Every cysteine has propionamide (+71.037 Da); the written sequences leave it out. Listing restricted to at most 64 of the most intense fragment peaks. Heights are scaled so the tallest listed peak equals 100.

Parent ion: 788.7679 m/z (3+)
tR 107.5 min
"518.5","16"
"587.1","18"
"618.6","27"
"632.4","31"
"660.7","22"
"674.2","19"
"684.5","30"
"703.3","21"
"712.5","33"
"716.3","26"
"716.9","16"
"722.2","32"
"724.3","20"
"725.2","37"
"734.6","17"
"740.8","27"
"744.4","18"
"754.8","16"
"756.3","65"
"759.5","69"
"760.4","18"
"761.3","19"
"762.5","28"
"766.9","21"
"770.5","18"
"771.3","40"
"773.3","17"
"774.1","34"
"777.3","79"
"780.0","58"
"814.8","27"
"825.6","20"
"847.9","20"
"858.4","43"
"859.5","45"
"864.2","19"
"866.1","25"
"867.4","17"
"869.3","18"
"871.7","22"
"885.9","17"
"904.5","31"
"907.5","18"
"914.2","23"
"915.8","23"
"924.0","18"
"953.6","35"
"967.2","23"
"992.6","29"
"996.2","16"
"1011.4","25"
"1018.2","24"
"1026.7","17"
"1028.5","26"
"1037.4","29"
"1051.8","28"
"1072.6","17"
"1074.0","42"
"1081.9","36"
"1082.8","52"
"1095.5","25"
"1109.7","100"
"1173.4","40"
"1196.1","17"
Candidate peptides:
* VTEKVDKIYDTTLNIIHYAK (very high)
Molecular formula: C108H174N26O33
Calculated mass: 2363.2737 Da
Bonds covered: 11 of 19
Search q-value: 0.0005
Protein: Glu/Leu/Phe/Val dehydrogenase (CPZ25_019405, A0A4P9CF56)
Position in protein: 305-324
Protein's organism: Eubacterium maltosivorans
Order not shown by the fragments: V1-T2, K4-V5, D6-T11, T12-L13
Annotated peaks:
744.4	y6
858.4	y7
1072.6	y9
904.5	y15(2+)
1018.2	y17(2+)
1082.8	y18(2+)
722.2	y18(3+)
867.4	b15(2+)
924.0	b16(2+)
992.6	b17(2+)
1074.0	b18(2+)
1109.7	b19(2+)

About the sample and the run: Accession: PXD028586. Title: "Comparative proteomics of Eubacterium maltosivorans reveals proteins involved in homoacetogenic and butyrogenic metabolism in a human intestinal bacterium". Taxon: Eubacterium maltosivorans. Conditions of this sample: material: cells; time: late exponential phase. Proteolysis: trypsin. The peptide ions were fragmented by CID; the mass spectrometer was LTQ Orbitrap. Expect fragment mass errors of up to 0.5 m/z.